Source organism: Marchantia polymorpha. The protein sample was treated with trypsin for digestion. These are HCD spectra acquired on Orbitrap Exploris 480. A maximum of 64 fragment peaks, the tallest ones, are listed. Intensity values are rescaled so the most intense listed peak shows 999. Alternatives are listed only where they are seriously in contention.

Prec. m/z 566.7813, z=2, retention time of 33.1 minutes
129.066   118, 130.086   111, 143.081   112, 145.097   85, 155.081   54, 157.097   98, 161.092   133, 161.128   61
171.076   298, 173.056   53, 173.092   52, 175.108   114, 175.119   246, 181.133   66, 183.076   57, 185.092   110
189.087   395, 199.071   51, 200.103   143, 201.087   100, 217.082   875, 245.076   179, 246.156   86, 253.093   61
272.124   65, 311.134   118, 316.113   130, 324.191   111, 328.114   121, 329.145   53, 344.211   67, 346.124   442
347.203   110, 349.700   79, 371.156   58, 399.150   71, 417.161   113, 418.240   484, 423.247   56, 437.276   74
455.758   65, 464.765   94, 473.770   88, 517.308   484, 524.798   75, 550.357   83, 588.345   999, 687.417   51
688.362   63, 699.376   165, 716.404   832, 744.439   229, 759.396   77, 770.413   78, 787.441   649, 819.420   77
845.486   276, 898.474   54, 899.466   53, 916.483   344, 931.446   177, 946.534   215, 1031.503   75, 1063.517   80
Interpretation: TDEAQAVATAR, high, 99%
Mods: none
Molecular formula: C45H77N15O19
Cleavages seen: 10 of 10
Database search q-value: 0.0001
Measured neutral mass: 1131.548 Da
Residues the ladder does not order: none
Annotation: 145.097 AT-CO internal, 155.081 AT-H2O internal, 173.092 AT internal, 175.119 y_1, 183.076 EA-H2O internal, 189.087 a_2, 199.071 b_2-H2O, 200.103 AQ internal, 201.087 EA internal, 217.082 b_2, 245.076 DE internal, 246.156 y_2, 311.134 EAQ-H2O internal, 316.113 DEA internal, 328.114 b_3-H2O, 329.145 EAQ internal, 346.124 b_3, 347.203 y_3, 349.700 y_7-H2O++, 399.150 b_4-H2O, 417.161 b_4, 418.240 y_4, 517.308 y_5, 588.345 y_6, 699.376 y_7-NH3, 716.404 y_7, 770.413 y_8-NH3, 787.441 y_8, 898.474 y_9-H2O, 916.483 y_9, 1031.503 y_10